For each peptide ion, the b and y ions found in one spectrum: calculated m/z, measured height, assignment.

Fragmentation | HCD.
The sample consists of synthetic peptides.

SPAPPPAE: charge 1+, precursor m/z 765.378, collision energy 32
1) [185.092, 3.0] [b2]
2) [256.129, 4.0] [b3]
3) [316.150, 14.0] [y3]
4) [353.182, 8.0] [b4]
5) [413.203, 59.0] [y4]
6) [450.235, 4.0] [b5]
7) [510.256, 100.0] [y5]
8) [581.293, 5.0] [y6]

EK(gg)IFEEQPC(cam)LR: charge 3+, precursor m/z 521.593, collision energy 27
1) [175.119, 3.0] [y1]
2) [273.147, 23.0] [y4 2+]
3) [288.203, 3.0] [y2]
4) [372.188, 5.0] [b2]
5) [445.716, 3.0] [b6 2+]
6) [448.234, 6.0] [y3]
7) [485.272, 4.0] [b3]
8) [545.286, 100.0] [y4]
9) [596.295, 2.0] [y9 2+]
10) [632.340, 4.0] [b4]
11) [673.345, 7.0] [y5]
12) [761.383, 8.0] [b5]
13) [802.388, 3.0] [y6]
14) [890.425, 7.0] [b6]
15) [1018.484, 2.0] [b7]

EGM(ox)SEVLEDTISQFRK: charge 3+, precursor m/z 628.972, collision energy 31
1) [147.113, 5.4] [y1]
2) [187.071, 5.4] [b2]
3) [303.214, 6.5] [y2]
4) [333.190, 6.5] [y5 2+]
5) [334.107, 17.2] [b3]
6) [389.732, 4.3] [y6 2+]
7) [440.256, 17.2] [y7 2+]
8) [450.282, 14.0] [y3]
9) [497.769, 17.2] [y8 2+]
10) [562.291, 48.4] [y9 2+]
11) [578.341, 20.4] [y4]
12) [618.833, 92.5] [y10 2+]
13) [665.373, 100.0] [y5]
14) [668.367, 90.3] [y11 2+]
15) [732.888, 32.3] [y12 2+]
16) [776.404, 69.9] [y13 2+]
17) [778.457, 34.4] [y6]
18) [849.922, 6.5] [y14 2+]
19) [879.505, 21.5] [y7]
20) [994.532, 41.9] [y8]
21) [1123.574, 52.7] [y9]
22) [1236.658, 16.1] [y10]